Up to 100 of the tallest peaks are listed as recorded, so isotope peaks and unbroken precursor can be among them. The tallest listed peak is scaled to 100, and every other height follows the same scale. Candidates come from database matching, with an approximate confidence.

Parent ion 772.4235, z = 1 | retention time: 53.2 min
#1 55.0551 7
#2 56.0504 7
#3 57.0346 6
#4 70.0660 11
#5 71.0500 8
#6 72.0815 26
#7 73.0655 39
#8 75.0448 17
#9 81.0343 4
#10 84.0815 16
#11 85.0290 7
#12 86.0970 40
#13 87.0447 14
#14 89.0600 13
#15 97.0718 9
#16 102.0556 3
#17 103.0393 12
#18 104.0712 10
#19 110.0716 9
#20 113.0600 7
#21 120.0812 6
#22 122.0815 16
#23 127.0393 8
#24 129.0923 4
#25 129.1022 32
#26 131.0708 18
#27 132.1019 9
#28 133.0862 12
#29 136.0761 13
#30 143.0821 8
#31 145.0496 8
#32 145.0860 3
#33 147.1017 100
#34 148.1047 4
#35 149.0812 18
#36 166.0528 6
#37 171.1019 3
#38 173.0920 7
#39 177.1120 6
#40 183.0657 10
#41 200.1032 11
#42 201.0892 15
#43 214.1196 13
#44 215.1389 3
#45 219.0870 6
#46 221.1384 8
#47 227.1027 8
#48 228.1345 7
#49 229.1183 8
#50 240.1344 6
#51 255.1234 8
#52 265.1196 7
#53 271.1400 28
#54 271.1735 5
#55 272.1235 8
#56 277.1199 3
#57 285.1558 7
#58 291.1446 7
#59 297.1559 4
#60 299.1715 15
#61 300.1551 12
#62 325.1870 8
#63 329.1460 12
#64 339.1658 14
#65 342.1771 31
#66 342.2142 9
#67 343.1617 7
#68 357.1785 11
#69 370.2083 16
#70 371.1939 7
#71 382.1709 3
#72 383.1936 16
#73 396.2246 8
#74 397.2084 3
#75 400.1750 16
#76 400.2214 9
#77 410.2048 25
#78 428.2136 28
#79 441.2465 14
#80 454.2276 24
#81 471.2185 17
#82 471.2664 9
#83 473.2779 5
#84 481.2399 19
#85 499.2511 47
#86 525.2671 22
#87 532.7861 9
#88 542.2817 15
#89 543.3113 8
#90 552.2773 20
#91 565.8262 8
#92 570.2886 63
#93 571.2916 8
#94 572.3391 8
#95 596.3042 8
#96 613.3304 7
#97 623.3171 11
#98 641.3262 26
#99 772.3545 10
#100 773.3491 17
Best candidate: AEVGAAAAL, almost certain, 99%
Formula: C33H57N9O12
Precursor mass error: +4.6 ppm
Intensity explained: 37%
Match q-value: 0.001
Protein match: Xaa-Arg dipeptidase (PM20D2, Q8IYS1)
Location: 130-138
Peak labels: 72.0815 -> imm V; 86.0970 -> imm L/I; 102.0556 -> imm E; 132.1019 -> y1; 173.0920 -> a2; 200.1032 -> int GAA; 201.0892 -> b2; 214.1196 -> int AAA; 228.1345 -> int VGA; 271.1400 -> int GAAA; 285.1558 -> int AAAA; 299.1715 -> int VGAA; 300.1551 -> b3; 339.1658 -> b4-H2O; 357.1785 -> b4; 400.2214 -> a5; 410.2048 -> b5-H2O; 428.2136 -> b5; 473.2779 -> y6; 481.2399 -> b6-H2O; 499.2511 -> b6; 552.2773 -> b7-H2O; 570.2886 -> b7; 571.2916 -> b7 isotope; 572.3391 -> y7; 613.3304 -> a8; 623.3171 -> b8-H2O; 641.3262 -> b8

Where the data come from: Species sampled: Homo sapiens. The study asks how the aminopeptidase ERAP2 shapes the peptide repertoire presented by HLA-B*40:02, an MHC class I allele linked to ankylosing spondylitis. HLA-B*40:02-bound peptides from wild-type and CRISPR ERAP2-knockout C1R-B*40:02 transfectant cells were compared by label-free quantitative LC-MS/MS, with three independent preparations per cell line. Sample details: strain: HMy2.C1R transfected with HLA-B*40:02; material: B lymphoblastoid cells; extract: HLA class I-bound peptides (W6/32 immunoaffinity, acid elution). No protease was used to prepare these peptides. Instrument: Q Exactive, HCD.